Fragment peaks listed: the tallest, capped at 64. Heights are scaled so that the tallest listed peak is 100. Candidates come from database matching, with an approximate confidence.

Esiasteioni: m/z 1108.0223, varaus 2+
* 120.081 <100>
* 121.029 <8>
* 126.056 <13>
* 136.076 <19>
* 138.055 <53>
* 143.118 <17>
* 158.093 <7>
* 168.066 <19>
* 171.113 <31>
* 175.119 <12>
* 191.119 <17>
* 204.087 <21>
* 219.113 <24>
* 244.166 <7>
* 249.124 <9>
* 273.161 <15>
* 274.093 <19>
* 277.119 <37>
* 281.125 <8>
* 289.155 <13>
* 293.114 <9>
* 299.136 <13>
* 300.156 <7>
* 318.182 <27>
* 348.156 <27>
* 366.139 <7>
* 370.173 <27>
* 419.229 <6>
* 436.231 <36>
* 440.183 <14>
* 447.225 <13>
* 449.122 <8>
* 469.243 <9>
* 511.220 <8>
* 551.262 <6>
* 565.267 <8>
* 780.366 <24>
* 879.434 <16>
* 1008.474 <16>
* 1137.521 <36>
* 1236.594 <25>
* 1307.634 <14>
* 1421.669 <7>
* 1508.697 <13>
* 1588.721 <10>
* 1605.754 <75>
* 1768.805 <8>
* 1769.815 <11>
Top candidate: VAFEYPSNAVEEVTQDNFR
Probability correct: 0.99
Monoisotopic mass: 2214.0229 Da
Mass error: +3.2 ppm
Intensity explained: 79%
Cleavages seen: 15 of 18
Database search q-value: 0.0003
Source protein: Inter-alpha-trypsin inhibitor heavy chain 4 (ITIH4, A0A3Q2H3F6)
Neutral mass: 2214.030 Da
Stretches of unproven order: V1-A2, T14-Q15, N17-F18
Peak labels:
  120.081 imm. F
  136.076 imm. Y
  143.118 a2+
  158.093 y1-NH3+
  171.113 b2+
  175.119 y1+
  191.119 internal AF-CO
  219.113 internal AF
  249.124 internal FE-CO
  277.119 internal FE
  281.125 internal PSN-H2O
  293.114 internal EY
  299.136 internal PSN
  300.156 internal AVE
  318.182 b3+
  348.156 internal AFE
  370.173 internal PSNA
  419.229 a4+
  436.231 y3+
  440.183 internal FEY
  447.225 b4+
  469.243 internal PSNAV
  511.220 internal AFEY
  551.262 y4+
  780.366 y6+
  879.434 y7+
  1008.474 y8+
  1137.521 y9+
  1236.594 y10+
  1307.634 y11+
  1421.669 y12+
  1508.697 y13+
  1588.721 y14-NH3+
  1605.754 y14+
  1768.805 y15+
  1769.815 y15+ M+1

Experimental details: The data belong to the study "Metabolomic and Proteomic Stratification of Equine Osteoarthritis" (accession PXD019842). The sample was sourced from Equus caballus. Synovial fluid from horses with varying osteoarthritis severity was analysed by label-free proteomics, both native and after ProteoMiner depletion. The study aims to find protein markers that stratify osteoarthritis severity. Experimental condition: material: synovial fluid; extract: native (no depletion). Protein cleavage by trypsin. Source instrument: Q Exactive.